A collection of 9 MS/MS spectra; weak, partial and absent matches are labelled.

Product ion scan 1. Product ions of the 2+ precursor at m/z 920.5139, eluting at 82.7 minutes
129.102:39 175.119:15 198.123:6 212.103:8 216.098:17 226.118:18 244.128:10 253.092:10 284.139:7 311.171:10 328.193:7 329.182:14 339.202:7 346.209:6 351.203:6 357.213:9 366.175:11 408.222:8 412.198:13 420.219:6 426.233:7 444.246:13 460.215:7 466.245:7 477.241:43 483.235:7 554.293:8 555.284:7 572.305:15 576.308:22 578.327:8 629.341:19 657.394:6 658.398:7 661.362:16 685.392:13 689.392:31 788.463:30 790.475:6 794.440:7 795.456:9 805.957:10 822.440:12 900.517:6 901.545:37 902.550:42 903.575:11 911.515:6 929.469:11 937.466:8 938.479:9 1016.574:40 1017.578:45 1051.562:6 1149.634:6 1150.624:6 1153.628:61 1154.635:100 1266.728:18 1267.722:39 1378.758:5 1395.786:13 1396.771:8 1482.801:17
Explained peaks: y1+ +R at 175.12; y4+ +GST at 420.22; y5+ +G at 477.24; y6+ +V at 576.31; y7+ +L at 689.39; y8+ +V at 788.46; y9+ +I at 901.55; y10+ +D at 1016.57; y11+ +H at 1153.63; y12+ +I at 1266.73; y5-NH3+ at 460.22; IHD internal at 366.18; y9+ M+1 at 902.55; y10+ M+1 at 1017.58
Ranking:
* MDKAKIHDIVLVGGSTR | 90%
Mods: none

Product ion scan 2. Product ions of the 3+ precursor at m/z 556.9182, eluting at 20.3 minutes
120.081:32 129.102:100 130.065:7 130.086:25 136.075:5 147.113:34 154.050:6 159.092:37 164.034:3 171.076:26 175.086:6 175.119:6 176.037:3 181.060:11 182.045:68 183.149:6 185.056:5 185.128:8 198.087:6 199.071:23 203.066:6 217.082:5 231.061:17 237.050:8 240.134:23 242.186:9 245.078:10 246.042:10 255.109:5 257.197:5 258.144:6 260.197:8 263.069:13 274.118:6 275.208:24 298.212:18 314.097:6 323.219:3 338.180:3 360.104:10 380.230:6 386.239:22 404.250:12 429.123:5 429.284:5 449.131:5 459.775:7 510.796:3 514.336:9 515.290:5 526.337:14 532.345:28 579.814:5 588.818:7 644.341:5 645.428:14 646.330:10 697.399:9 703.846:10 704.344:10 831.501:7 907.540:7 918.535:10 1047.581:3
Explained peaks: y1+ +K at 147.11; y2+ +K at 275.21; y3+ +E at 404.25; y4+ +K at 532.35; y5+ +I at 645.43; y5++ at 323.22; y6+ +W at 831.50; y7+ +S at 918.54; y7++ at 459.78; y8+ +E at 1047.58; y9++ +E at 588.82; y10++ +D at 646.33; y11++ +D at 703.85; b2+ +DM(ox) at 263.07; y1-H2O+ at 129.10; y1-NH3+ at 130.09; y2-H2O+ at 257.20; y3-H2O+ at 386.24; y4-H2O+ at 514.34; y8-H2O++ at 515.29; y9-H2O++ at 579.81; b2-CH4SO+ at 199.07; b3-CH4SO+ at 314.10; b4-CH4SO+ at 429.12; DDE internal at 360.10; immonium W at 159.09; y11++ M+1 at 704.34
Ranking:
* DM(ox)DDEESWIKEKK | 99%
Mods: oxidation on M2

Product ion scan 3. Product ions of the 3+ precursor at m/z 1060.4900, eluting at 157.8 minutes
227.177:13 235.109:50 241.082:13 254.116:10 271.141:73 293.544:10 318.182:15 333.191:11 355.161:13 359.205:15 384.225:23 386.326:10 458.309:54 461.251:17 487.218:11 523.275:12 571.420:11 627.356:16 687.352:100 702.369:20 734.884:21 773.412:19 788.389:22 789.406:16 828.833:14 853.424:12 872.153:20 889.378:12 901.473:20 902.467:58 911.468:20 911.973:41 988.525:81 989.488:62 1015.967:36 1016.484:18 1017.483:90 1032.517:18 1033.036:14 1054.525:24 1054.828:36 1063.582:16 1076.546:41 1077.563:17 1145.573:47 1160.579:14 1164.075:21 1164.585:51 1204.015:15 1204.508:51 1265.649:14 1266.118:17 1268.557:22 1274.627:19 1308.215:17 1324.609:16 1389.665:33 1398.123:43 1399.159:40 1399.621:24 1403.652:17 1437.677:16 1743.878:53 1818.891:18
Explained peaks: y4+ at 458.31; y6+ +ED at 702.37; y7+ +A at 773.41; y8+ +E at 902.47; y9+ +D at 1017.48; y10+ +K at 1145.57; y11+ +E at 1274.63; y12+ +E at 1403.65; y20++ at 1204.51; y21++ +K at 1268.56; b3+ +NVG at 271.14; b4+ +I at 384.23; b12+ at 1389.67; b20++ at 1204.02; b3-NH3+ at 254.12; b6-NH3+ at 627.36; parent-NH3+++ at 1054.83; GIF internal at 318.18
Ranking:
* NVGIFLKN(deam)EDEEEEEEEKDEAEDLLGR | 80%
* NVGIFLKNEDEEEEEEEKDEAEDLLGR isolated at M+1 | 20%

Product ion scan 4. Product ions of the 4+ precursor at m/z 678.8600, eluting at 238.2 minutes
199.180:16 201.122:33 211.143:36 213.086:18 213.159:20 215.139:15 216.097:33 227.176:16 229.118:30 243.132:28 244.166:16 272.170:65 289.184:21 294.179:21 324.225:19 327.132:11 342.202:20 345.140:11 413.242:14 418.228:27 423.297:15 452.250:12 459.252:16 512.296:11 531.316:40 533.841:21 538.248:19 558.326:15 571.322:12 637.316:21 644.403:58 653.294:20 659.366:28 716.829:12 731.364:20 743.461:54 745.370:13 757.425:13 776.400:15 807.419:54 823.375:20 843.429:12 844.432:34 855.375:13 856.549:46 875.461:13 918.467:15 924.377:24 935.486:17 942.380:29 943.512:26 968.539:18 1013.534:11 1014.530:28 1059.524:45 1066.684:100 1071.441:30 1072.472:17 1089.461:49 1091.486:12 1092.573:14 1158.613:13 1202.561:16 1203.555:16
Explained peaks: y3+ +AAK at 289.18; y4+ +E at 418.23; y5+ +I at 531.32; y6+ +L at 644.40; y7+ +V at 743.46; y8+ +L at 856.55; y10+ +PL at 1066.68; y10++ at 533.84; b8+ at 855.38; b9+ +S at 942.38; b10+ +F at 1089.46; b11+ +L at 1202.56; b13++ +ET at 716.83; y2-NH3+ at 201.12; b9-H2O+ at 924.38; b10-H2O+ at 1071.44; PLL internal at 324.23; VPLL internal at 423.30; b11+ M+1 at 1203.56
Ranking:
* AVMDHVSDSFLETN(deam)VPLLVLIEAAK | 60%
* AVMDHVSDSFLETNVPLLVLIEAAK isolated at M+1 | 35%
The 1 Da shift has two readings: isotope or deamidation.

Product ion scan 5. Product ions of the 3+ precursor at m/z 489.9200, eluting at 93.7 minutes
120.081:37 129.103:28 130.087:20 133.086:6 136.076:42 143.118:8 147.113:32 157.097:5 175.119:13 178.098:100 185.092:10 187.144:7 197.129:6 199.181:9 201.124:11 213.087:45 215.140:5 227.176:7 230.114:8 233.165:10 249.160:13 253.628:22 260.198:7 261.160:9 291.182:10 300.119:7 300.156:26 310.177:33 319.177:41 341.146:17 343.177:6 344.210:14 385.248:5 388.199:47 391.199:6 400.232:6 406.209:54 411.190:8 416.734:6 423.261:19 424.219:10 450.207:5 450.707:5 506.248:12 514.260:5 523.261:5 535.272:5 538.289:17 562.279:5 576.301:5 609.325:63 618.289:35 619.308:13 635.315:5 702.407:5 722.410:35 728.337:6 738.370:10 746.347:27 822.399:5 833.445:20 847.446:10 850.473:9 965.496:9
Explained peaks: y1+ +K at 147.11; y2+ +Y at 310.18; y3+ +L at 423.26; y4+ +D at 538.29; y5+ +A at 609.33; y6+ +L at 722.41; y7+ +Q at 850.47; y8+ +D at 965.50; y1-H2O+ at 129.10; y1-NH3+ at 130.09; y7-NH3+ at 833.45; y7-H2O++ at 416.73; y9-NH3++ at 523.26; SPD internal at 300.12; LAD internal at 300.16; PDQ internal at 341.15; immonium Y at 136.08
Ranking:
* (ac)-YISPDQLADLYK | 90%
Mods: acetylation on the N-terminus

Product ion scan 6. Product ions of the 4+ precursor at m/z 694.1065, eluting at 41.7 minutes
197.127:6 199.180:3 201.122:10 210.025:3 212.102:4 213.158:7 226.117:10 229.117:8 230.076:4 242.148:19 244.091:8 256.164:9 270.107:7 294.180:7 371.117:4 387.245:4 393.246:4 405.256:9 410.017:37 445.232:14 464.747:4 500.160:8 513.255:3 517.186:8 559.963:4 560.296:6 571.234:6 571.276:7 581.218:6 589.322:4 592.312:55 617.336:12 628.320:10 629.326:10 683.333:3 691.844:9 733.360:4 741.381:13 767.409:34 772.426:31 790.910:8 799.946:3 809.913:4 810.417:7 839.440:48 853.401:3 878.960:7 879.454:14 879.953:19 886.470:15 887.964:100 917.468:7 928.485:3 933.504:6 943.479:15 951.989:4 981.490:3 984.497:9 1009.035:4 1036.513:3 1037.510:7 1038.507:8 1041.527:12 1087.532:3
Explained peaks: y7++ at 445.23; y9++ +HD at 571.28; y11++ +QL at 691.84; y12++ +V at 741.38; y13++ +V at 790.91; y14++ +P at 839.44; y14+++ at 559.96; y15++ +P at 887.96; y15+++ at 592.31; y16++ +Q at 951.99; b5+ at 517.19; y11-NH3++ at 683.33; y15-H2O++ at 878.96; y15-NH3++ at 879.45; y16-NH3++ at 943.48; b4-NH3+ at 371.12; b5-NH3+ at 500.16; b9-H2O+ at 853.40; PV internal at 197.13; EV-CO internal at 201.12; NP internal at 212.10; QP internal at 226.12; EV internal at 229.12; DN internal at 230.08; LQ internal at 242.15; NE internal at 244.09; AAL internal at 256.16; PPV internal at 294.18; PPVV internal at 393.25; y14+++ M+1 at 560.30; y15-NH3++ M+1 at 879.95
Ranking:
* GTDNEVAALQPPVVQLHDSNPYPRR | 90%
Mods: none

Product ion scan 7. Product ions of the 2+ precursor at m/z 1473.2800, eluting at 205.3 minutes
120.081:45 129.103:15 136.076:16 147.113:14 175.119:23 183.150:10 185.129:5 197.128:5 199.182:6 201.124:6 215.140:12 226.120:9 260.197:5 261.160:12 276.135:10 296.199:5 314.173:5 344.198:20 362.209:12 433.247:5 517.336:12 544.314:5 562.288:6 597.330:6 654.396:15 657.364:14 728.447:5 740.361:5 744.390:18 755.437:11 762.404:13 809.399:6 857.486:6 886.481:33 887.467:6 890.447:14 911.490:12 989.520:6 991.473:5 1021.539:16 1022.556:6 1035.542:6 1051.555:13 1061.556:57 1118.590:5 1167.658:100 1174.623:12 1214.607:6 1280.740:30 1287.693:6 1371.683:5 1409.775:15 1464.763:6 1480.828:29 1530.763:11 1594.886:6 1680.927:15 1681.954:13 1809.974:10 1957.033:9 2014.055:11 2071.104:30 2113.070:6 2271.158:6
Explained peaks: y1+ +K at 147.11; y2+ +L at 260.20; y5+ +ASV at 517.34; y6+ +H at 654.40; y7+ +T at 755.44; y8+ +M at 886.48; y11+ +PAI at 1167.66; y12+ +L at 1280.74; y13+ +E at 1409.78; y14+ +A at 1480.83; y16+ +SL at 1680.93; y17+ +E at 1809.97; y18+ +F at 1957.03; y19+ +G at 2014.06; y20+ +G at 2071.10; b2+ +LF at 261.16; b3+ +T at 362.21; b7+ at 762.40; b10+ +LGG at 989.52; y1-H2O+ at 129.10; b3-H2O+ at 344.20; b6-H2O+ at 657.36; b7-H2O+ at 744.39; b8-H2O+ at 857.49; b11-H2O+ at 1118.59; parent-NH3++ at 1464.76; LA internal at 185.13; TL-H2O internal at 197.13; SL internal at 201.12; TL internal at 215.14; LAE internal at 314.17; FTLA internal at 433.25; immonium F at 120.08
Ranking:
* LFTLAESLGGFESLAELPAIMTHASVLK | 99%
Mods: none

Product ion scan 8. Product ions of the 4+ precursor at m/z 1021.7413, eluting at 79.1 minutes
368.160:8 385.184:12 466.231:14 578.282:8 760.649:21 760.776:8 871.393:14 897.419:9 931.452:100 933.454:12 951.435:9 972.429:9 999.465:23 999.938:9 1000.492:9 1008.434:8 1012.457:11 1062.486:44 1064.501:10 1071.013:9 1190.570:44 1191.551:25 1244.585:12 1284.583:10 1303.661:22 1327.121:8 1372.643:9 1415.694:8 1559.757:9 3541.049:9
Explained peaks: y8+ at 931.45; y8++ at 466.23; y9+ +M at 1062.49; y10+ +Q at 1190.57; y11+ +L at 1303.66; y13+ +QQ at 1559.76; b7+ at 871.39; b8+ +T at 972.43; b16-H2O++ at 933.45; QQQ internal at 385.18
Ranking:
* TQHEEFVTSLAQQQQQQQQQQQQLQMPQMEAEVK isolated at M+1 | 35%
* TQ(deam)HEEFVTSLAQQQQQQQQQQQQLQMPQMEAEVK | 10%
* TQHEEFVTSLAQ(deam)QQQQQQQQQQQLQMPQMEAEVK | 5%

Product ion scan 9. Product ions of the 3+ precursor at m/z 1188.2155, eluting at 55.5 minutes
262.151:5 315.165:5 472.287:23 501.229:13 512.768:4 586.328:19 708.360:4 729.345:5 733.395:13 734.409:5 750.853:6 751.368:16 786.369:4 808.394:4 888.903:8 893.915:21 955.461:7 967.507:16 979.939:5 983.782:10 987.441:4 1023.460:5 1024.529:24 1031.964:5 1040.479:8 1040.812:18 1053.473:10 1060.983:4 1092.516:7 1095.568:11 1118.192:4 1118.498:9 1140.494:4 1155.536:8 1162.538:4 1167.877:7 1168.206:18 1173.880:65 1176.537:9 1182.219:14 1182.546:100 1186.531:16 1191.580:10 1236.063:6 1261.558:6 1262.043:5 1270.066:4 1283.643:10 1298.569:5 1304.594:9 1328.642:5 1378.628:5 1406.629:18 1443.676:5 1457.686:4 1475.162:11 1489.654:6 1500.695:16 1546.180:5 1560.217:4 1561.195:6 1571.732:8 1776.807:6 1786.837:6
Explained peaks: y2+ +SR at 262.15; y4+ +PL at 472.29; y5+ +N at 586.33; y6+ +F at 733.40; y8+ +PH at 967.51; y9+ +G at 1024.53; y9++ at 512.77; y10+ +A at 1095.57; y12+ +TS at 1283.64; y13+ +C(cam) at 1443.68; y14+ +G at 1500.70; y14++ at 750.85; y15+ +A at 1571.73; y15++ at 786.37; y17+ +NT at 1786.84; y17++ at 893.92; y19++ +GD at 979.94; y20++ +F at 1053.47; y22++ +HE at 1186.53; y23++ +V at 1236.06; y24++ +H at 1304.59; y26++ +GF at 1406.63; y27++ +H at 1475.16; y29++ +GL at 1560.22; b3+ +(carb)-GLT at 315.17; b5+ +EG at 501.23; b7+ +LH at 751.37; b8+ +G at 808.39; b9+ +F at 955.46; b10+ +H at 1092.52; b11+ +V at 1191.58; b12+ +H at 1328.64; b13+ +E at 1457.69; b13++ at 729.35; b16+ +FGD at 1776.81; b16++ at 888.90; b19++ +NTA at 1031.96; b21++ +GC(cam) at 1140.49; b25++ at 1298.57; b29++ at 1546.18; b18-H2O++ at 987.44; b19-NH3++ at 1023.46; parent-H2O+++ at 1182.22; parent-NH3+++ at 1182.55
Ranking:
* (carb)-GLTEGLHGFHVHEFGDNTAGC(cam)TSAGPHFNPLSR | 99%
Mods: carbamylation on the N-terminus and carbamidomethylation on C21

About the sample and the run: Sample origin: Homo sapiens. Proteins were subjected to digestion with trypsin. Note that fragmentation was by HCD.